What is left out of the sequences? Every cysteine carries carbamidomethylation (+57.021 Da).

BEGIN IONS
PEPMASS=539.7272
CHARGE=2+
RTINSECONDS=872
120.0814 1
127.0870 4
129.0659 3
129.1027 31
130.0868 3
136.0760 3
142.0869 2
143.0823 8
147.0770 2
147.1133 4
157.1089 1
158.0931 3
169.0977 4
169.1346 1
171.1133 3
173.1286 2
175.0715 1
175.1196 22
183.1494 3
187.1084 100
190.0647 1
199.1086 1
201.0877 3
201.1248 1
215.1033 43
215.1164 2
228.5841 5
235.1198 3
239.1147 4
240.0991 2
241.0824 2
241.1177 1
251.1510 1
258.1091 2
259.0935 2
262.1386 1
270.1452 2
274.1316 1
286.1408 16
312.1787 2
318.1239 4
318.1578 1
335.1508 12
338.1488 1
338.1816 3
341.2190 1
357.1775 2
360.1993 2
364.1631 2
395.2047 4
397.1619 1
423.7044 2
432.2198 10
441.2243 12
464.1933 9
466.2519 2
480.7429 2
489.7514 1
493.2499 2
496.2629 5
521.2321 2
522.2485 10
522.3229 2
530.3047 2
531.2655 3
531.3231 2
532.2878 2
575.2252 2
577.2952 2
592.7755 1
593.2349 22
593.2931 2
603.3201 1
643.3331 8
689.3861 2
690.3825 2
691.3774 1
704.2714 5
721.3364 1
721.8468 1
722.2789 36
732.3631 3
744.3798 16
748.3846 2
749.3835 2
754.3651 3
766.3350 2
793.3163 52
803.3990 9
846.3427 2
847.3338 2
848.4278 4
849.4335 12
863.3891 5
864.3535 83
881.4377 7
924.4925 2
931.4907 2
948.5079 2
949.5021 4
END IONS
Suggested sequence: DVAAEEECR (99%)
Molecular formula: C41H67N13O19S
Calculated mass: 1077.4397 Da
Intensity explained: 62%
Backbone bonds with an ion: 7 of 8
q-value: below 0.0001
Residues whose order the peaks leave open: D1-V2
Ion assignments: a2 (187.1084), y7 (864.3535), y6 (793.3163), b2 (215.1033), y5 (722.2789), y4 (593.2349), y1 (175.1196), b3 (286.1408), y2 (335.1508), y3 (464.1933), internal-AA (143.0823), y5-H2O (704.2714), y2-NH3 (318.1239), y1-NH3 (158.0931), internal-AE (201.0877), internal-VA (171.1133), y7-NH3 (847.3338), internal-EE-H2O (241.0824), y7-H2O (846.3427), internal-EE (259.0935), y4-H2O (575.2252), b4 (357.1775), y6++ (397.1619), y1-H2O (157.1089)

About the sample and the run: The origin of the sample is Homo sapiens. Sample conditions: material: stress granule immunoprecipitate; genotype: FUS wild type; treatment: anti-GFP pull-down (GFP-G3BP1); stress: sodium arsenite 0.5 mM. The peptides result from digestion with trypsin. Fragmentation: HCD; instrument: Orbitrap Exploris 480.